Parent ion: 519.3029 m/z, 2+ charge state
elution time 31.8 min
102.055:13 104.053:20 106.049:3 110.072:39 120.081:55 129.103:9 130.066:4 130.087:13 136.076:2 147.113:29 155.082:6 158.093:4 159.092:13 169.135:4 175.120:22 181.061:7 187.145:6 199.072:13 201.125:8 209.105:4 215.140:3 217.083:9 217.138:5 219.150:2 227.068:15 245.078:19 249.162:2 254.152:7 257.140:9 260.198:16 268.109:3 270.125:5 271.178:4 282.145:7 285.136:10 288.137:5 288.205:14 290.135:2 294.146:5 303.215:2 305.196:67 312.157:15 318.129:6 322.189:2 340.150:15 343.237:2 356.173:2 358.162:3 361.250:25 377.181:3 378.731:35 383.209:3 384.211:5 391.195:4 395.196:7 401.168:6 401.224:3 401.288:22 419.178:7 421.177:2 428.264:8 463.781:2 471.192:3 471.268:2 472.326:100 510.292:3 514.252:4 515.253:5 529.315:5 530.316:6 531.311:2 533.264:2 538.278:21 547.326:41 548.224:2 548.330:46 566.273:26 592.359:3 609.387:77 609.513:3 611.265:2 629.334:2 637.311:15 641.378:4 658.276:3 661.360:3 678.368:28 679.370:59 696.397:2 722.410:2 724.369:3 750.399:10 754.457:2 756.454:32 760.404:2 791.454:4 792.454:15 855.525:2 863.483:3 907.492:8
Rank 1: [-18.0106]-EAVFHAILR - good
Mods: cyclisation to pyroglutamate on the N-terminus; Molecular formula: C49H76N14O11; Error: +9.1 ppm; Share of listed intensity explained: 52%; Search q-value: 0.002; Neutral mass: 1036.591 Da
Marked peaks: y4 at 472.326, y5 at 609.387, y5^2 at 305.196, Imm-F at 120.081, Imm-H at 110.072, y6^2 at 378.731, y6 at 756.454, b5 at 566.273, y1 at 175.120, y3 at 401.288, a5 at 538.278, b6 at 637.311, y2 at 288.205, Imm-E at 102.055, b7 at 750.399, int(FH) at 285.136, int(FH-CO) at 257.140, y7^2 at 428.264, a3 at 254.152, b3 at 282.145, a2 at 155.082, y2-NH3 at 271.178, int(HA) at 209.105, y1-NH3 at 158.093, b8 at 863.483, precursor-H2O^2 at 510.292, y5-NH3 at 592.359, int(HAI) at 322.189, int(FHA) at 356.173, y8^2 at 463.781, y7 at 855.525

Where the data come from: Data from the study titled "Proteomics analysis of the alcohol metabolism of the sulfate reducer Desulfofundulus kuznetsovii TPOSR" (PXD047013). The sample was obtained from Desulfofundulus sp. TPOSR. Sample details: strain: TPOSR (DSM 110707); genome: GCF_011393055.1; material: cells; treatment: lactate (20 mM) as electron donor; time: mid-exponential phase. Cleaved with trypsin. Fragmentation was carried out by HCD, with Orbitrap Exploris 480 as the instrument.